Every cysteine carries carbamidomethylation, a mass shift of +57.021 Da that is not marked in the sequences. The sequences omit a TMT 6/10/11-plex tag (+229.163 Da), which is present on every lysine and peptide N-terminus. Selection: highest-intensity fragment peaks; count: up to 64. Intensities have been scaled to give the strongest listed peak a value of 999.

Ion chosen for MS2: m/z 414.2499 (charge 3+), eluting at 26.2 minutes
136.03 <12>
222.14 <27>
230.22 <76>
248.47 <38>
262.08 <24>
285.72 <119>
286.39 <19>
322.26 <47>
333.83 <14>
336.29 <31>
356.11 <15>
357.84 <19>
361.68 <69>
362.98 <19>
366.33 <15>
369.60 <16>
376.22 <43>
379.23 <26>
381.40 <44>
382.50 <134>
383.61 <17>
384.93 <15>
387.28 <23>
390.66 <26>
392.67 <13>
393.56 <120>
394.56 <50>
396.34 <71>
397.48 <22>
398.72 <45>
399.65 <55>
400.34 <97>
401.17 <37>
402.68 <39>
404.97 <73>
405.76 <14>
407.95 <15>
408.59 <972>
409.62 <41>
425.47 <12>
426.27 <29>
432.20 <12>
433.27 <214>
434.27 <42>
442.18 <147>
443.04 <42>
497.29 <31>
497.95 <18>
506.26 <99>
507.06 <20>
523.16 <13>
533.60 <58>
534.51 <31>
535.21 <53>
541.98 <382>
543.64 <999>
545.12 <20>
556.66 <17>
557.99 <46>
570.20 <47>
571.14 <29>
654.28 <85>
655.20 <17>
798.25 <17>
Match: GRPMHGK
Probability: 90%
Other possibilities: none
Precursor error: +0.2 ppm | Explained intensity: 33% | Cleavages seen: 4 of 6 | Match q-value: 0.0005 | Source protein: Small ribosomal subunit protein uS5 (PAPYR_3438, A0ABQ9YN29) | Position in protein: 27-33 | Organism: Paratrimastix pyriformis | Precursor neutral mass: 1239.728 Da | Order not shown by the fragments: G1-R2, P3-M4
Fragment matches: 376.22: y1, 433.27: y2, 570.20: y3, 285.72: y3²⁺, 399.65: y5²⁺, 336.29: b4²⁺, 426.27: b2-NH3, 654.28: b4-NH3, 408.59: parent-H2O³⁺, 434.27: y2 isotope, 655.20: b4-NH3 isotope

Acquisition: The sample originates from Paratrimastix pyriformis. Sample details: material: cells; tmt channels: differential centrifugation subcellular fractions (LOPIT). Proteins were subjected to digestion with trypsin. Data were collected with CID fragmentation on Orbitrap Fusion. Fragment tolerance: 0.5 m/z.